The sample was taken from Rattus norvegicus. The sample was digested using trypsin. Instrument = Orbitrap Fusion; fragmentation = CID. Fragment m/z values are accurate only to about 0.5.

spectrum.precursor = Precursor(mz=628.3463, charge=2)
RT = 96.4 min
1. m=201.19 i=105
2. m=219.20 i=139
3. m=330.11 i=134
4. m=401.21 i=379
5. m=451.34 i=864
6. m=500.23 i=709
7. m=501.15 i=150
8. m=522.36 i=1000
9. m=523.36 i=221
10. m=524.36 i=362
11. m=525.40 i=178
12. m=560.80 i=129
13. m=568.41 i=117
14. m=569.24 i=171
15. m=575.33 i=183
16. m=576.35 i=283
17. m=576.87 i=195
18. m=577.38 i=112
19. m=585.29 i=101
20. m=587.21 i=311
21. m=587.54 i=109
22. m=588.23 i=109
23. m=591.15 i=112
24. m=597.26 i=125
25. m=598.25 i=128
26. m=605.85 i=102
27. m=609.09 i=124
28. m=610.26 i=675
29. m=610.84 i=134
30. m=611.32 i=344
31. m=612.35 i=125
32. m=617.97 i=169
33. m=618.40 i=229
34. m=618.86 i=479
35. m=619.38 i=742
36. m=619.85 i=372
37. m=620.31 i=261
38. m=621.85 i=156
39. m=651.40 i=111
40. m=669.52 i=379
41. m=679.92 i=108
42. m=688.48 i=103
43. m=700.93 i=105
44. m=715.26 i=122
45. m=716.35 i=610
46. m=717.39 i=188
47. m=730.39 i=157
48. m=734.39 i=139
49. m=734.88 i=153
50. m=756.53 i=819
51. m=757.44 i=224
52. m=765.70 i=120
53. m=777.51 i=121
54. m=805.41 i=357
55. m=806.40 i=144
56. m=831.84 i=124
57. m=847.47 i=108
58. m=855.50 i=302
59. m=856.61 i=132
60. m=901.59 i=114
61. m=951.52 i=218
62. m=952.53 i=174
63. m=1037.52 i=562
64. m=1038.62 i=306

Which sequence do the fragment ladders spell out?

Precursor m/z 628.3463, charge 2+, neutral mass 1254.678 Da.

The y ions, taken from the C-terminus, build up from water plus a proton (19.018):
y1 451.34: +432.32 = K(+304.21)
y2 522.36: +71.02 = A
y3 669.52: +147.16 = F
y4 756.53: +87.01 = S
y5 855.50: +98.97 = V
Delta (MH+ - last y): 400.19 = a gap that this step does not resolve

The b series is read from the N-terminus and starts from a proton (1.007):
b ion 330.11: +329.10 = a gap that this step does not resolve
b ion 401.21: +71.10 = A
b ion 500.23: +99.02 = V
b ion 587.21: +86.98 = S
b ion 734.39: +147.18 = F
b ion 805.41: +71.02 = A
From the last b ion up to MH+ less water: 432.26 = K(+304.21)

Together the steps give <gap 329.10>AVSFAK[+304.2054], with each open stretch written as its mass.

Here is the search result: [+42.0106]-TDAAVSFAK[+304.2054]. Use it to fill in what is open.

329.10 = [+42.0106]-TDA (calculated 329.122)
Calculated mass 1254.676 Da; observed 1254.678 Da.

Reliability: almost certain, 99%
Identified fragments: 330.11 = b3+; 401.21 = b4+; 451.34 = y1+; 500.23 = b5+; 501.15 = b5+ M+1; 522.36 = y2+; 523.36 = y2+ M+1; 569.24 = b6-H2O+; 587.21 = b6+; 619.38 = parent-H2O++; 651.40 = y3-H2O+; 669.52 = y3+; 716.35 = b7-H2O+; 717.39 = b7-H2O+ M+1; 734.39 = b7+; 756.53 = y4+; 757.44 = y4+ M+1; 805.41 = b8+; 806.40 = b8+ M+1; 855.50 = y5+; 856.61 = y5+ M+1